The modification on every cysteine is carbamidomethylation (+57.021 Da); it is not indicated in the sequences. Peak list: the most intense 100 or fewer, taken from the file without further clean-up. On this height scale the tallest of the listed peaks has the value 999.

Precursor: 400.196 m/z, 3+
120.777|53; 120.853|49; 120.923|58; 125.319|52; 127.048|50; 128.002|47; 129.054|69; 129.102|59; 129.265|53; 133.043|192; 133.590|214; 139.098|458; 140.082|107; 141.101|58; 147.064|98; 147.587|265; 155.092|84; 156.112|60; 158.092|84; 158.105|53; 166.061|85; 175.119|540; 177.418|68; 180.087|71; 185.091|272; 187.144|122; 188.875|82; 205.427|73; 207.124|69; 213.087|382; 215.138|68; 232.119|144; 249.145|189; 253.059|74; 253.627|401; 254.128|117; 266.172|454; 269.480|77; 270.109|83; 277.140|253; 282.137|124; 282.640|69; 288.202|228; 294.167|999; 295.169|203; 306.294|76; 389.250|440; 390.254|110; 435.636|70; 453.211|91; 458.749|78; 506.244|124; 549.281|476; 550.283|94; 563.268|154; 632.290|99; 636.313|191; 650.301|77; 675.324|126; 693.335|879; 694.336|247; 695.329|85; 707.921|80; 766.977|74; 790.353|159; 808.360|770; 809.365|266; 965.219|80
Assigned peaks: 133.043 [immonium C(cam)]; 147.587 [b2++]; 158.092 [y1-NH3]; 175.119 [y1]; 185.091 [int(PD-CO)]; 187.144 [int(TL-CO)]; 213.087 [int(PD)]; 215.138 [int(TL)]; 253.627 [b4++]; 254.128 [b4++ isotope]; 266.172 [a2]; 270.109 [int(PDG)]; 277.140 [b2-NH3]; 282.137 [b5++]; 282.640 [b5++ isotope]; 288.202 [y2]; 294.167 [b2]; 295.169 [b2 isotope]; 389.250 [y3]; 390.254 [y3 isotope]; 453.211 [y8++]; 506.244 [b4]; 549.281 [y4]; 550.283 [y4 isotope]; 563.268 [b5]; 632.290 [b6-H2O]; 636.313 [y5]; 650.301 [b6]; 675.324 [y6-H2O]; 693.335 [y6]; 694.336 [y6 isotope]; 790.353 [y7-H2O]; 808.360 [y7]; 809.365 [y7 isotope]
ID: RHPDGSCTLR [secure]
Elemental formula: C47H79N19O16S
Calculated mass: 1197.5673 Da
Bond coverage: 8 of 9
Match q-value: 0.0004
Precursor neutral mass: 1197.566 Da
Residues whose order the peaks leave open: R1-H2

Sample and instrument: Digestion: trypsin. Measurements were performed with Orbitrap Fusion as the instrument.